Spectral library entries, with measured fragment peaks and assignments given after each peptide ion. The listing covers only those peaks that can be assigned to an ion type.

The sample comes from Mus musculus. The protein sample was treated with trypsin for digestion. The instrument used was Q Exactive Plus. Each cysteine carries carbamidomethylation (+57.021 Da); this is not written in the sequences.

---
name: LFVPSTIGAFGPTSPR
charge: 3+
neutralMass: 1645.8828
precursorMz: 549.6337
ions:
  120.081: 999  # imm(F)
  175.118: 77  # y1
  233.164: 486  # a2
  255.144: 88  # y2-NH3
  261.159: 472  # b2
  268.128: 207  # int. PST-H2O
  272.170: 88  # y2
  279.155: 244  # y5²⁺
  286.139: 85  # int. PST
  298.660: 61  # y6-H2O²⁺
  359.202: 90  # y3
  399.223: 48  # int. PSTI
  456.244: 36  # int. PSTIG
  460.249: 151  # y4
  527.281: 71  # int. PSTIGA
  557.303: 519  # y5
  614.324: 639  # y6
  645.361: 56  # b6
  761.395: 319  # y7
  767.401: 36  # y15²⁺
  815.465: 42  # b8
  832.432: 83  # y8
  889.449: 472  # y9
  1002.535: 65  # y10
  1190.619: 70  # y12
Assignment confidence: confident, 99%

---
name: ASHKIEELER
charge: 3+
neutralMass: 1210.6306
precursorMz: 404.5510
ions:
  84.045: 261  # imm(E-H2O)
  84.081: 540  # imm(K-NH3)
  86.097: 999  # imm(L/I)
  102.055: 236  # imm(E)
  110.072: 449  # imm(H)
  112.087: 84  # imm(R-NH3)
  131.081: 113  # a2
  158.092: 46  # y1-NH3
  159.076: 67  # b2
  175.119: 466  # y1
  304.160: 103  # y2
  351.859: 113  # y8³⁺
  380.871: 137  # y9³⁺
  417.245: 165  # y3
  458.756: 67  # y7²⁺
  527.282: 117  # y8²⁺
  546.283: 78  # y4
  570.799: 51  # y9²⁺
  666.350: 80  # b6
  675.324: 83  # y5
  788.416: 162  # y6
  916.495: 84  # y7
Assignment confidence: confident, 99%

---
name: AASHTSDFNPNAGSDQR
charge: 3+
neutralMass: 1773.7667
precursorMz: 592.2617
ions:
  143.082: 45  # b2
  157.110: 37  # y1-H2O
  158.093: 50  # y1-NH3
  161.093: 56  # int. TS-CO
  175.119: 200  # y1
  189.089: 37  # int. TS
  197.105: 36  # int. SH-CO
  212.103: 344  # b3-H2O
  225.099: 72  # int. SH
  239.116: 80  # int. HT
  262.120: 46  # int. FN
  283.141: 88  # int. PNA
  286.152: 67  # y2-NH3
  303.178: 999  # y2
  339.177: 55  # a4
  367.176: 86  # b4
  409.171: 34  # b8²⁺
  414.189: 196  # y8-NH3²⁺
  418.207: 45  # y3
  422.699: 300  # y8²⁺
  466.205: 37  # b9²⁺
  468.225: 121  # b5
  505.241: 146  # y4
  537.247: 49  # b6-H2O
  542.225: 52  # int. PNAGSD
  562.257: 504  # y5
  607.270: 67  # b12²⁺
  633.295: 465  # y6
  652.274: 71  # b7-H2O
  670.283: 291  # b7
  730.312: 164  # y7-NH3
  747.340: 339  # y7
  799.345: 81  # b8-H2O
  817.347: 218  # b8
  827.368: 182  # y8-NH3
  844.392: 364  # y8
  903.404: 58  # a9
  914.381: 146  # b9-NH3
  931.390: 319  # b9
Assignment confidence: confident, 99%

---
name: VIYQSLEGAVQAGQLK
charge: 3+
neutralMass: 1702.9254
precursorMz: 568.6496
ions:
  129.102: 707  # y1-H2O
  130.087: 335  # y1-NH3
  136.076: 819  # imm(Y)
  147.113: 419  # y1
  185.165: 471  # a2
  213.160: 392  # b2
  260.197: 289  # y2
  445.276: 537  # y4
  516.314: 999  # y5
  591.309: 212  # b5
  627.347: 695  # y6-NH3
  644.368: 982  # y6
  743.441: 335  # y7
  871.498: 310  # y9
  890.467: 130  # b8
  961.491: 147  # b9
  1000.539: 208  # y10
Assignment confidence: confident, 99%

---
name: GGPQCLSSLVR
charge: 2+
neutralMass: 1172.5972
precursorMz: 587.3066
ions:
  84.045: 62  # imm(Q-NH3)
  86.097: 389  # imm(L/I)
  101.072: 99  # imm(Q)
  115.050: 49  # b2
  133.043: 43  # imm(C(cam))
  175.119: 336  # y1
  212.103: 122  # b3
  257.160: 34  # y2-NH3
  274.186: 86  # y2
  283.141: 49  # int. GPQ
  312.165: 37  # a4
  340.161: 97  # b4
  386.148: 94  # int. PQC
  387.268: 50  # y3
  472.754: 96  # y8-H2O²⁺
  474.305: 128  # y4
  481.755: 37  # y8²⁺
  500.190: 41  # b5
  521.773: 264  # y9-NH3²⁺
  530.285: 774  # y9²⁺
  561.336: 568  # y5
  674.420: 476  # y6
  834.451: 999  # y7
  945.485: 169  # y8-NH3
  962.508: 259  # y8
Assignment confidence: confident, 99%

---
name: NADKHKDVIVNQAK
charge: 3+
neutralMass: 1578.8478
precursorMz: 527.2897
ions:
  110.072: 292  # imm(H)
  129.102: 799  # y1-H2O
  130.086: 195  # y1-NH3
  147.113: 246  # y1
  158.092: 327  # a2
  186.088: 238  # b2
  218.151: 208  # y2
  243.109: 100  # int. NQ
  244.130: 109  # int. DK
  266.160: 142  # int. KH
  329.182: 121  # y3-NH3
  342.178: 152  # int. VNQ
  346.210: 116  # y3
  347.687: 176  # b6²⁺
  381.186: 95  # int. DKH
  396.684: 121  # b7-NH3²⁺
  405.197: 175  # b7²⁺
  454.733: 147  # b8²⁺
  460.252: 455  # y4
  511.276: 165  # b9²⁺
  559.321: 999  # y5
  576.333: 244  # y10²⁺
  672.401: 467  # y6
  697.892: 277  # y12²⁺
  698.391: 300  # y12²⁺ 13C
  771.466: 298  # y7
  886.502: 374  # y8
  891.422: 119  # b8-NH3
  1014.591: 186  # y9
Assignment confidence: confident, 99%